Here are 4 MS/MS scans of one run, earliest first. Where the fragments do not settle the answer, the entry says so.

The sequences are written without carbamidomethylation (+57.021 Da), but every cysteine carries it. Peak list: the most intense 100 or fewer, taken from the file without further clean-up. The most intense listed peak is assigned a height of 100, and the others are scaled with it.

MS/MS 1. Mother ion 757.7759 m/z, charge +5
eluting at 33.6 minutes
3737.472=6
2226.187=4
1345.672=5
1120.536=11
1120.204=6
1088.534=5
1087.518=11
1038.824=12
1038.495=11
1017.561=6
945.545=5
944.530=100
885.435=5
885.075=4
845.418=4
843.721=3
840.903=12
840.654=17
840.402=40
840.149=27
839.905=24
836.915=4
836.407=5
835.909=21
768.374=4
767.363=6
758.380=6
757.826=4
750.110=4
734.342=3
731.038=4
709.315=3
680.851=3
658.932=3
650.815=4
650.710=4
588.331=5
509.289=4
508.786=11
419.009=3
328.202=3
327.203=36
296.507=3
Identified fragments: {"588.33": "y4", "508.79": "y9²⁺", "1345.67": "y12 +VDD", "767.36": "y14²⁺ +GM", "835.91": "y15²⁺ +H", "1087.52": "y20²⁺", "885.44": "y24³⁺", "1038.50": "y29³⁺", "327.20": "b3 +VVQ", "509.29": "y9²⁺ isotope", "836.41": "y15²⁺ isotope", "836.92": "y15²⁺ 2nd isotope", "1038.82": "y29³⁺ isotope"}
Possible peptides:
* VVQVPFDSSGLHTNKTMAAQ[+0.9840]HGMVDDGSGKVQVWR with an M+2 precursor | tentative, 40%
* VVQVPFDSSGLHTNKTMAAQHGMVDDGSGKVQVWR with an M+3 precursor | speculative, 30%
* VVQVPFDSSGLHTN[+0.9840]KTMAAQHGMVDDGSGKVQVWR with an M+2 precursor | speculative, 20%

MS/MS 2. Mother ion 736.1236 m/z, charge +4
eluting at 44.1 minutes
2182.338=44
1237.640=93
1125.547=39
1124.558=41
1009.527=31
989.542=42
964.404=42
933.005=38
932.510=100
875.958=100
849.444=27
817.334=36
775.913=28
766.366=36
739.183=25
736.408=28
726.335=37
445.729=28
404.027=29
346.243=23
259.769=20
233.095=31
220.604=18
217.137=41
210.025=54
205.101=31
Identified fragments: {"346.24": "y3 +AKK", "775.91": "y14²⁺", "875.96": "y16²⁺ +AE", "932.51": "y17²⁺ +I", "817.33": "b8", "964.40": "b9 +F", "217.14": "a2", "933.01": "y17²⁺ isotope"}
Possible peptides:
* MIGGSNPCFIIAEIGQNHQGDIEIAKK with an M+1 precursor | tentative, 60%

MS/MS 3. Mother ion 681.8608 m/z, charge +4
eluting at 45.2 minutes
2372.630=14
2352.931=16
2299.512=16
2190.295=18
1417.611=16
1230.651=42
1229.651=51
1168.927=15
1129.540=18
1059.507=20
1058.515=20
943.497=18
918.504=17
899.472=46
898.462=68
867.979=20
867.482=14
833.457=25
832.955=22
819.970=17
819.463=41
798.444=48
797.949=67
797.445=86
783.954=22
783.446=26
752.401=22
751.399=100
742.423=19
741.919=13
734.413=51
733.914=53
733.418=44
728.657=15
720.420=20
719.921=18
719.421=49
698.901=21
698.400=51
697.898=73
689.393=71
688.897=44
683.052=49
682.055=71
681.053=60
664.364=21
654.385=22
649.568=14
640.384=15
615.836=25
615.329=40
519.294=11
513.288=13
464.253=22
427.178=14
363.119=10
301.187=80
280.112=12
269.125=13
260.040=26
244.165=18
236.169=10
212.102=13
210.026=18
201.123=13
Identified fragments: {"244.17": "y2 +PK", "301.19": "y3 +G", "464.25": "y4 +Y", "664.36": "y6 +SL", "751.40": "y7 +S", "898.46": "y8 +F", "1058.52": "y9 +C", "1129.54": "y10 +A", "513.29": "b4", "654.39": "b11²⁺", "697.90": "b12²⁺ +S", "733.42": "b13²⁺ +A", "797.45": "b14²⁺ +Q", "832.96": "b15²⁺ +A", "688.90": "b12-H2O²⁺", "689.39": "b12-NH3²⁺", "201.12": "internal LS", "698.40": "b12²⁺ isotope", "698.90": "b12²⁺ 2nd isotope", "733.91": "b13²⁺ isotope", "734.41": "b13²⁺ 2nd isotope", "752.40": "y7 isotope", "797.95": "b14²⁺ isotope", "798.44": "b14²⁺ 2nd isotope", "833.46": "b15²⁺ isotope", "899.47": "y8 isotope"}
Possible peptides:
* GRWLLSLREPVSAQACFSSLYGPK with an M+2 precursor | firm, 99%

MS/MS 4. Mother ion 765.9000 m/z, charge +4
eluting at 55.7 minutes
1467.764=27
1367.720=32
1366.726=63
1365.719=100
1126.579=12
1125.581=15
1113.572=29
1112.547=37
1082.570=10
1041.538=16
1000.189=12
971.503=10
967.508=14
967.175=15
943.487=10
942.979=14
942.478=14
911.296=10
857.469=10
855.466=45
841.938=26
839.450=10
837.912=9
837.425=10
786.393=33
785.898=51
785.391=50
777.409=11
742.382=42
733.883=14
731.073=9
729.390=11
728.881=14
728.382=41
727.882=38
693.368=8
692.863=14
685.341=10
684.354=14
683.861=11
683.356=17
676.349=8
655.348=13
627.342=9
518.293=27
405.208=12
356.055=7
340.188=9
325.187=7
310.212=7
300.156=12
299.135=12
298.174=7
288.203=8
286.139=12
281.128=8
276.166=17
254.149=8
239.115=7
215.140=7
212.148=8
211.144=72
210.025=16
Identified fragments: {"276.17": "y2 +TR", "405.21": "y3 +E", "518.29": "y4 +I", "655.35": "y5 +H", "742.38": "y6 +S", "855.47": "y7 +L", "1041.54": "y9 +AD", "1365.72": "y13", "683.36": "y13²⁺", "733.88": "y14²⁺ +T", "1125.58": "y21²⁺", "299.14": "b3 +NSP", "281.13": "b3-H2O", "254.15": "internal PGV", "286.14": "internal VGE", "298.17": "internal SPL", "300.16": "internal GEL", "310.21": "internal PLV", "325.19": "internal PGVA", "683.86": "y13²⁺ isotope", "1366.73": "y13 isotope", "1367.72": "y13 2nd isotope"}
Possible peptides:
* NSPLVGELSLFDIAHTPGVAADLSHIETR with an M+1 precursor | good, 90%

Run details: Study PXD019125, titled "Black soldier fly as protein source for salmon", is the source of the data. Species sampled: Salmo salar. Recorded for this sample: material: skin mucus; time: 7 weeks of feeding. For digestion, trypsin was used. Mass spectrometer Q Exactive, fragmentation HCD.